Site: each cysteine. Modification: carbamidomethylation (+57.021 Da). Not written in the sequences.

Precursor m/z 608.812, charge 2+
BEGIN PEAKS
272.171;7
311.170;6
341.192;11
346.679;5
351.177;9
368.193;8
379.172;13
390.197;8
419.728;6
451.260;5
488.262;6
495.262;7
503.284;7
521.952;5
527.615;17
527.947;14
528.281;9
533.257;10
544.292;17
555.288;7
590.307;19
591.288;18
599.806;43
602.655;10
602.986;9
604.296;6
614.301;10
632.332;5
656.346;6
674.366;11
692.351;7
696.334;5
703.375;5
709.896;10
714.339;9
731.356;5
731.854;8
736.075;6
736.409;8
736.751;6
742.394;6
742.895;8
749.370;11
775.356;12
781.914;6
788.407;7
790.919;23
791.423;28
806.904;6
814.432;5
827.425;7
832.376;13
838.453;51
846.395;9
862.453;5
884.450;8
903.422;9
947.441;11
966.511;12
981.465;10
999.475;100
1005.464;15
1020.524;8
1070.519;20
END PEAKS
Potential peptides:
#1 EGERIELGDAK: very strong
Molecular formula: C50H85N15O20
Monoisotopic mass: 1215.6095 Da
Bonds covered: 8 of 10
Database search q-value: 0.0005
Protein: FHA domain protein (MXAN_2464, Q1D9I9)
Protein positions: 147-157
Taxon: Myxococcus xanthus
Explained peaks:
390.20 → y4
451.26 → y8++
503.28 → y5
528.28 → int ERIE
544.29 → y10++
599.81 → prec-H2O++
632.33 → y6
696.33 → b6-H2O
714.34 → b6
827.43 → b7
884.45 → b8
981.47 → b9-H2O
999.48 → b9
1070.52 → b10

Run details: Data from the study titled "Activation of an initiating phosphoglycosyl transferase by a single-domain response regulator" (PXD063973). The sample analysed here came from Myxococcus xanthus DK 1622. Recorded for this sample: strain: DK1622 background; material: cells. The protein sample was treated with trypsin for digestion. The fragmentation method was HCD, and the measurements were made on Orbitrap Exploris 480.